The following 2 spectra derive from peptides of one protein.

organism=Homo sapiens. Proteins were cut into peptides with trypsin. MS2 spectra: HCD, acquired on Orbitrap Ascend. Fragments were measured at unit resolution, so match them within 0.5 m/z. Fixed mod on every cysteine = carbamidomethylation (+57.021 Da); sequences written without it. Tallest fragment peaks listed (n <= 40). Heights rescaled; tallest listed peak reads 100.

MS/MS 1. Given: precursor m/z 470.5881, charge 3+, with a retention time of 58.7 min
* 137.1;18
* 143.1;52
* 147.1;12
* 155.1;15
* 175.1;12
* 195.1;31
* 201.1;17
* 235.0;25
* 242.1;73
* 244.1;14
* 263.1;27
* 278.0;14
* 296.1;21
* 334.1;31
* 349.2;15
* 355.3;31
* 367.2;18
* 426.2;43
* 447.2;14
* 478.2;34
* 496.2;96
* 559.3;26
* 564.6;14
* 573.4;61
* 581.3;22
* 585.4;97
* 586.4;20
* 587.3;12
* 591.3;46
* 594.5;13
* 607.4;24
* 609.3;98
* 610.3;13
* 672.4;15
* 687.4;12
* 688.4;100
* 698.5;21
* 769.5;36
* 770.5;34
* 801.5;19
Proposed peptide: GHTAEILDFALSK(+8)
Match confidence: 99%
Not ruled out: nothing close
Matched peaks: 137.1 y1-H2O, 155.1 y1, 195.1 b2, 242.1 y2, 278.0 b3-H2O, 296.1 b3, 349.2 b4-H2O, 355.3 y3, 367.2 b4, 426.2 y4, 478.2 b5-H2O, 496.2 b5, 573.4 y5, 609.3 b6, 610.3 b6 iso1, 688.4 y6, 801.5 y7

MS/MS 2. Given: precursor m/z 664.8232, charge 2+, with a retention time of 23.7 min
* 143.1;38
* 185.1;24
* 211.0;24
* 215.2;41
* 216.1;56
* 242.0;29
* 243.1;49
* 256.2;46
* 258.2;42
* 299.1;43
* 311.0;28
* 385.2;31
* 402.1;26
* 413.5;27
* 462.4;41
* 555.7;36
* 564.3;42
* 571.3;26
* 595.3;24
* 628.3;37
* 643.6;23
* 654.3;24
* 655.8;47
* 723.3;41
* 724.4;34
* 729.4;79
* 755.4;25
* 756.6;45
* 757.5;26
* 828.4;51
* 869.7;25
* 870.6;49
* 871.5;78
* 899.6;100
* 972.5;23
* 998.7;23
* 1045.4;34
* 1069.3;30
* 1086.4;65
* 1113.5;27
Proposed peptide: TNTLAVTGGEDDK(+8)
Match confidence: 99%
Not ruled out: nothing close
Matched peaks: 216.1 b2, 385.2 y3, 571.3 y5, 628.3 y6, 655.8 parent-H2O^2+, 729.4 y7, 828.4 y8, 899.6 y9, 1113.5 y11

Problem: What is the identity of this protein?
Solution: Angio-associated migratory cell protein (AAMP, Q13685).

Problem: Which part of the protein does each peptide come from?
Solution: TNTLAVTGGEDDK (103-115), GHTAEILDFALSK (398-410).

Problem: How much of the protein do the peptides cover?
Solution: 26 of 434 amino acid residues (6%).